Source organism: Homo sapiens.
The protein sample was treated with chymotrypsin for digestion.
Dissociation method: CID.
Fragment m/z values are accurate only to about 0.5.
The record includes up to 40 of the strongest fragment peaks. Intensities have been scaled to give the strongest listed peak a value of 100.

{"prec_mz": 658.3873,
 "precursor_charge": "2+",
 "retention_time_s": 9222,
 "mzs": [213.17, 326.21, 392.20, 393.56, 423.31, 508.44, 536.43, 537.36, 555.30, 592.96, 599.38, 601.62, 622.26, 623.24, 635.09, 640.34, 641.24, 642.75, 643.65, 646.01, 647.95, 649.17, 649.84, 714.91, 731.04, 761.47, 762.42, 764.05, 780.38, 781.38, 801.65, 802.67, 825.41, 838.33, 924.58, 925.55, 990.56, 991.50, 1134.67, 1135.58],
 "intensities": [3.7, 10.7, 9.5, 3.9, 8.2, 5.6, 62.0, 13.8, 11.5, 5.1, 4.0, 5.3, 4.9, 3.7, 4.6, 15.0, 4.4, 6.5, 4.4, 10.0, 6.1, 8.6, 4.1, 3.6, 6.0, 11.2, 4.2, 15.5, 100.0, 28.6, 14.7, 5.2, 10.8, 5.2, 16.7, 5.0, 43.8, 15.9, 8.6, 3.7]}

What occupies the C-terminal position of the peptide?
Tyrosine, i.e. Y.

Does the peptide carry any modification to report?
None.

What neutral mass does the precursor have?
1314.760 Da, which is the difference m/z − 1.00728 multiplied by 2.

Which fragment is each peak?
392.20 y3
555.30 y4
780.38 y6
990.56 y8
213.17 b2
326.21 b3
423.31 b4
536.43 b5
761.47 b7
924.58 b8
1134.67 b10
508.44 a5
649.17 parent-18^2
537.36 b5 13C
781.38 y6 13C
925.55 b8 13C
991.50 y8 13C
1135.58 b10 13C

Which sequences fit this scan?
VLIPIPQYPLY (prob. 99%)

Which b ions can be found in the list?
b2, b3, b4, b5, b7, b8 and b10.

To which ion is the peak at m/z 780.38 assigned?
The signal at m/z 780.38 is annotated y6: the last 6 residues (PQYPLY), charge 1+.